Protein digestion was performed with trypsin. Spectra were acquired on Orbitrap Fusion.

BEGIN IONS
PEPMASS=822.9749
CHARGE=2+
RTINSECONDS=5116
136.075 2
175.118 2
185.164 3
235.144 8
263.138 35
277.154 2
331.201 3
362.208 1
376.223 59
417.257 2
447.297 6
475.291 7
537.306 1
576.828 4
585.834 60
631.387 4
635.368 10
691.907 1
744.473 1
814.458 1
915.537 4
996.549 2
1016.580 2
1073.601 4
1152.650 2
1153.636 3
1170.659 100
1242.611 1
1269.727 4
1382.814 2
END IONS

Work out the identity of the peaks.
1170.659 is y11, 585.834 is y11++, 376.223 is b3, 263.138 is b2, 635.368 is y12++, 235.144 is a2, 475.291 is b4, 447.297 is a4, 915.537 is y8, 1073.601 is y10, 1269.727 is y12, 576.828 is y11-H2O++, 631.387 is y5, 1153.636 is y11-NH3, 136.075 is imm Y, 277.154 is internal YL, 1016.580 is y9, 996.549 is b10-H2O, 175.118 is y1, 1152.650 is y11-H2O, 1382.814 is y13, 417.257 is y3, 537.306 is y10++, 691.907 is y13++, 814.458 is precursor-NH3++, 744.473 is y6

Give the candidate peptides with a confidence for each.
VYLVPGTGNITINKR (99%)

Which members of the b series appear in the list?
b2, b3 and b4.

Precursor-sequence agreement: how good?
Compared with the calculated m/z (822.9752), the error amounts to -0.4 ppm.